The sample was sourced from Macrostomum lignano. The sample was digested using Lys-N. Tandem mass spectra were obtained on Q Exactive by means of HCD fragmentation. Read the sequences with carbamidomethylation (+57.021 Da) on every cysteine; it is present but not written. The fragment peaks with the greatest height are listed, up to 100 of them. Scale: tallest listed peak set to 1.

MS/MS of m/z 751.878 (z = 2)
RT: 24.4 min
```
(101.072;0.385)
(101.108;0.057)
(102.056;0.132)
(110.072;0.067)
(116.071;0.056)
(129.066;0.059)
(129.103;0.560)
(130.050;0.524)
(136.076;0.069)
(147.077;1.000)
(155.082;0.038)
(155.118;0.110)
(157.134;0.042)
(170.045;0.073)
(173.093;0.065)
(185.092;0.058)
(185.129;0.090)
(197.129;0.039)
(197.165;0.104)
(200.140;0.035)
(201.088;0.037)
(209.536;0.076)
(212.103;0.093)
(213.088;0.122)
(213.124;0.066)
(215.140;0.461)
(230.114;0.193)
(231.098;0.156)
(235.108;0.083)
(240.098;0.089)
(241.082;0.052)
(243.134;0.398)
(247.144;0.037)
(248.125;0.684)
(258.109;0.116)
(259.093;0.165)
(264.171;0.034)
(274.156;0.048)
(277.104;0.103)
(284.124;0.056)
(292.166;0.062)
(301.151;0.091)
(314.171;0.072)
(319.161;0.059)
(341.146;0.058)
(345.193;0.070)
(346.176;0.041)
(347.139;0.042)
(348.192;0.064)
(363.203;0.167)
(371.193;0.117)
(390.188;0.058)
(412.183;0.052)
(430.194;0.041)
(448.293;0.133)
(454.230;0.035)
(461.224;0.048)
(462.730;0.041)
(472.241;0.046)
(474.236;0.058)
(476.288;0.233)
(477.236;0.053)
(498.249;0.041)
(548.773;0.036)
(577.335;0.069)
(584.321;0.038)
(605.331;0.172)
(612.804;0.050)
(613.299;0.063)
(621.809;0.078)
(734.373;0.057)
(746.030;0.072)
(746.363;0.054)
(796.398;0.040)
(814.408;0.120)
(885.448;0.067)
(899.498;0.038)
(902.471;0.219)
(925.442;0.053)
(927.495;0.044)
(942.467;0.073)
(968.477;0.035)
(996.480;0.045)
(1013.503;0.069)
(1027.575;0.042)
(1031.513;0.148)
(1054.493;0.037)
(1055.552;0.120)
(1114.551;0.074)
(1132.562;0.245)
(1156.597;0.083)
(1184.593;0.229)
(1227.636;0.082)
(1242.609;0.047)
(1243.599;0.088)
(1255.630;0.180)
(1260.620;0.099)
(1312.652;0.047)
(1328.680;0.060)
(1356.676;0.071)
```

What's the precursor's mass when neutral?
The value is 1501.741 Da, the product of (m/z − 1.00728) and 2.

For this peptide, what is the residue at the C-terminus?
Glutamine, Q.

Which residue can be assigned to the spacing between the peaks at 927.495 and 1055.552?
The difference is 128.057, which corresponds to glutamine (Q), residue mass 128.059.

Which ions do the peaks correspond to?
101.07 imm Q, 102.06 imm E, 129.07 y_1-H2O, 130.05 y_1-NH3, 147.08 y_1, 155.08 int AT-H2O, 173.09 int AT, 201.09 int EA, 215.14 a_2, 230.11 y_2-H2O, 231.10 y_2-NH3, 240.10 int EQ-H2O, 243.13 b_2, 248.13 y_2, 258.11 int EQ, 301.15 y_3-H2O, 319.16 y_3, 371.19 b_3, 430.19 y_4-H2O, 454.23 b_4-H2O, 472.24 b_4, 621.81 y_11-H2O^2, 796.40 b_7-H2O, 814.41 b_7, 885.45 y_8-NH3, 899.50 a_8, 902.47 y_8, 927.50 b_8, 1013.50 y_9-H2O, 1031.51 y_9, 1055.55 b_9, 1114.55 y_10-H2O, 1132.56 y_10, 1156.60 a_10, 1184.59 b_10, 1227.64 a_11, 1242.61 y_11-H2O, 1243.60 y_11-NH3, 1255.63 b_11, 1260.62 y_11, 1328.68 a_12, 1356.68 b_12

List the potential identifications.
LEQTEGRLQEATQ
Confidence: 99%